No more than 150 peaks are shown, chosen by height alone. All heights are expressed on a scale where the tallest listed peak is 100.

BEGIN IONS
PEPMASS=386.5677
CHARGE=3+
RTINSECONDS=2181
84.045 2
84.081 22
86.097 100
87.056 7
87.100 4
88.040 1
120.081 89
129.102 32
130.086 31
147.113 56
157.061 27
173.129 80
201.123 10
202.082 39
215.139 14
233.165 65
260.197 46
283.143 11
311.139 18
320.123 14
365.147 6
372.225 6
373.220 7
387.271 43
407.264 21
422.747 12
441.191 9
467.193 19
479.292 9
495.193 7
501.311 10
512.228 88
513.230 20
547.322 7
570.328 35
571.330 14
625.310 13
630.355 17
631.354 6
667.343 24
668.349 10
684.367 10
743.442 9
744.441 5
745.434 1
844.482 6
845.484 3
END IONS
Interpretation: SLLTIEKTPR (near certain)
PTMs: none
Chemical formula: C51H92N14O16
Theoretical neutral mass: 1156.6816 Da
Mass error: -0.3 ppm
Matched intensity: 28%
Backbone bonds with an ion: 6 of 9
Protein match: Mediator of DNA damage checkpoint protein 1 (Mdc1, Q5PSV9)
Order not shown by the fragments: S1-L2, T8-R10
Annotation:
84.05,imm. E-H2O
84.08,imm. K-NH3
86.10,imm. L/I
87.10,imm. L/I iso1
173.13,a2
201.12,b2
372.23,y6 2+
373.22,y3
422.75,y7 2+
479.29,y8 2+
501.31,y4
630.36,y5
631.35,y5 iso1
743.44,y6
744.44,y6 iso1
844.48,y7
845.48,y7 iso1

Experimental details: In terms of species, the sample is from Mus musculus. The sample: material: nuclear extract; extract: GFP-trap immunoprecipitate. For digestion, trypsin was used. Fragmentation: HCD; instrument: Q Exactive HF-X.